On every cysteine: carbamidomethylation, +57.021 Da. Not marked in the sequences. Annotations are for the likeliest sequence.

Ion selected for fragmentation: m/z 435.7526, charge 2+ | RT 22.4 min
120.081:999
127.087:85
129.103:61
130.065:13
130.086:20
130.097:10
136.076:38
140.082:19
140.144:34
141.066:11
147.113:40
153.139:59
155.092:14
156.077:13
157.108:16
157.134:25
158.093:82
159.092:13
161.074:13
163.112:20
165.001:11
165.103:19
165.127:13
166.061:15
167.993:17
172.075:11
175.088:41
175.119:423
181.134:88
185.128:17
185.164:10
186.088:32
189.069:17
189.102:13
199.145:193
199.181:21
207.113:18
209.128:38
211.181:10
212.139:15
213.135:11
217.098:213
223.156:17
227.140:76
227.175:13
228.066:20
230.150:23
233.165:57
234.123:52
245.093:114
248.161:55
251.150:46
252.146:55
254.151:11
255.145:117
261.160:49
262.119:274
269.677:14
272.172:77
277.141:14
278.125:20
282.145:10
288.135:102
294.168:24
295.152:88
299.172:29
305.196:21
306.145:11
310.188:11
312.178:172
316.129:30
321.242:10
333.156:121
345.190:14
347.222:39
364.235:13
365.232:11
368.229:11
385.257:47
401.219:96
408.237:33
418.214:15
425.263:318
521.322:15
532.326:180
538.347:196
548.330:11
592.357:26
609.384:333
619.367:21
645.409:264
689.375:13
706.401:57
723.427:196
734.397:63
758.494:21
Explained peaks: [(175.119, "y1"), (312.178, "y2"), (425.263, "y3"), (538.347, "y4"), (269.677, "y4++"), (609.384, "y5"), (305.196, "y5++"), (723.427, "y6"), (262.119, "b2"), (333.156, "b3"), (157.108, "y1-H2O"), (158.093, "y1-NH3"), (294.168, "y2-H2O"), (295.152, "y2-NH3"), (408.237, "y3-NH3"), (521.322, "y4-NH3"), (592.357, "y5-NH3"), (706.401, "y6-NH3"), (245.093, "b2-NH3"), (316.129, "b3-NH3"), (234.123, "a2"), (157.134, "int. AL-CO"), (185.128, "int. AL"), (186.088, "int. NA"), (199.181, "int. LI-CO"), (223.156, "int. IH-CO"), (227.175, "int. LI"), (251.150, "int. IH"), (299.172, "int. NAL"), (364.235, "int. LIH"), (120.081, "immonium F")]
Rank 1: FNALIHR, very high
Mods: none | Precursor mass error: +4.0 ppm | Bond coverage: 6 of 6 | Precursor neutral mass: 869.491 Da | Specificity: one end was not made by the enzyme | Order not fixed by the main ion series: none

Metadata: Species sampled: Homo sapiens. The sample: strain: Panc-1; material: pancreatic ductal adenocarcinoma cells; treatment: pull-down with bait Flag-PAI-1; extract: anti-Flag immunoprecipitate. Protein digestion was performed with trypsin. Instrument = Q Exactive Plus; fragmentation = HCD.